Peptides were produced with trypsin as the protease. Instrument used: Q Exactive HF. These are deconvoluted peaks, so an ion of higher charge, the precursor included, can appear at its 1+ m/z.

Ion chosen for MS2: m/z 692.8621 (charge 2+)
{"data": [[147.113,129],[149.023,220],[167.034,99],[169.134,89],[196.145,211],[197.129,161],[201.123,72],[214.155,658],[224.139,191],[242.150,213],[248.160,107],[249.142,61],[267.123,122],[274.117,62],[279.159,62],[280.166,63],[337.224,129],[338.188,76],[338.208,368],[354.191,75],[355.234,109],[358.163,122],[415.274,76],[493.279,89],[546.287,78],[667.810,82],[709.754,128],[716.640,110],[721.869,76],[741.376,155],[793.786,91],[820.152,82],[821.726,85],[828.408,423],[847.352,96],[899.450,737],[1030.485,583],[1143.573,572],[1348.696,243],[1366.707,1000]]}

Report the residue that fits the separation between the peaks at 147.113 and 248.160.
Spacing 101.047 -> threonine (T), residue mass 101.048.

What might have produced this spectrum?
1. QILMASGSTTFTK (prob. 99%)

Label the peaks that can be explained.
899.450 is y9, 214.155 is a2, 1030.485 is y10, 1143.573 is y11, 828.408 is y8, 338.208 is b3-NH3, 242.150 is b2, 224.139 is b2-H2O, 741.376 is y7, 337.224 is b3-H2O, 147.113 is y1, 355.234 is b3, 248.160 is y2

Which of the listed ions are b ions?
b2 and b3.

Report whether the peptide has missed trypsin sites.
None were missed.

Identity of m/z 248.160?
m/z 248.160 is y2: the last 2 residues (TK), charge 1+.